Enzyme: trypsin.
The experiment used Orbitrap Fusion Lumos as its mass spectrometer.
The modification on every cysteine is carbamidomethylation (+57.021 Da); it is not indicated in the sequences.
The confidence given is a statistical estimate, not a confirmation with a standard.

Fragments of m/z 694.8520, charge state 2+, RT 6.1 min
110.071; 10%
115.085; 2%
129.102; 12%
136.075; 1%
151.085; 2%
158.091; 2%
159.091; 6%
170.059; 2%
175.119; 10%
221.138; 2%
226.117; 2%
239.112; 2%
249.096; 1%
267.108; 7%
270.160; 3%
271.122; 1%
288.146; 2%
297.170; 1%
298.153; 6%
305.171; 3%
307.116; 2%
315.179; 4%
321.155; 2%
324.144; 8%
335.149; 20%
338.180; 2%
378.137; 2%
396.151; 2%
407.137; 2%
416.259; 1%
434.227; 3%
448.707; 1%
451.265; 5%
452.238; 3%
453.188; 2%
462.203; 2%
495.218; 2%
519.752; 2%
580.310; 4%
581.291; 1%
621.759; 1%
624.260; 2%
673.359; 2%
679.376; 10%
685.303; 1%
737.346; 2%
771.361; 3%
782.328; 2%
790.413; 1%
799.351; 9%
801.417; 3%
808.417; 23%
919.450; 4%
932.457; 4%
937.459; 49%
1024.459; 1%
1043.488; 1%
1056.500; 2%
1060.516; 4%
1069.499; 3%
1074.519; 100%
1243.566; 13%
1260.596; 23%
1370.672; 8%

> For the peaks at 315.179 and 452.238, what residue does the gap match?
Taking the difference yields 137.059, in agreement with histidine (H), residue mass 137.059.

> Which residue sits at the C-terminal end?
Residue: arginine (R).

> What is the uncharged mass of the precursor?
Applying (m/z − 1.00728) × 2 yields 1387.689 Da.

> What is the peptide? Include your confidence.
KWHEEVEIYR 0.99

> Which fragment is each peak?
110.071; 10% [immonium H]
115.085; 2% [unassigned]
129.102; 12% [unassigned]
136.075; 1% [immonium Y]
151.085; 2% [unassigned]
158.091; 2% [y1-NH3]
159.091; 6% [immonium W]
170.059; 2% [unassigned]
175.119; 10% [y1]
221.138; 2% [unassigned]
226.117; 2% [unassigned]
239.112; 2% [internal HE-CO]
249.096; 1% [internal HE-H2O]
267.108; 7% [internal HE]
270.160; 3% [unassigned]
271.122; 1% [unassigned]
288.146; 2% [unassigned]
297.170; 1% [b2-H2O]
298.153; 6% [b2-NH3]
305.171; 3% [unassigned]
307.116; 2% [unassigned]
315.179; 4% [b2]
321.155; 2% [y2-NH3]
324.144; 8% [internal WH]
335.149; 20% [unassigned]
338.180; 2% [y2]
378.137; 2% [internal HEE-H2O]
396.151; 2% [internal HEE]
407.137; 2% [unassigned]
416.259; 1% [unassigned]
434.227; 3% [b3-H2O]
448.707; 1% [unassigned]
451.265; 5% [y3]
452.238; 3% [b3]
453.188; 2% [internal WHE]
462.203; 2% [unassigned]
495.218; 2% [internal HEEV]
519.752; 2% [unassigned]
580.310; 4% [y4]
581.291; 1% [unassigned]
621.759; 1% [unassigned]
624.260; 2% [unassigned]
673.359; 2% [unassigned]
679.376; 10% [y5]
685.303; 1% [unassigned]
737.346; 2% [unassigned]
771.361; 3% [unassigned]
782.328; 2% [unassigned]
790.413; 1% [y6-H2O]
799.351; 9% [unassigned]
801.417; 3% [unassigned]
808.417; 23% [y6]
919.450; 4% [y7-H2O]
932.457; 4% [unassigned]
937.459; 49% [y7]
1024.459; 1% [unassigned]
1043.488; 1% [unassigned]
1056.500; 2% [y8-H2O]
1060.516; 4% [unassigned]
1069.499; 3% [unassigned]
1074.519; 100% [y8]
1243.566; 13% [y9-NH3]
1260.596; 23% [y9]
1370.672; 8% [unassigned]

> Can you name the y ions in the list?
y1, y2, y3, y4, y5, y6, y7, y8 and y9.

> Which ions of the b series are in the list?
b2 and b3.

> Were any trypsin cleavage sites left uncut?
1 (after K1).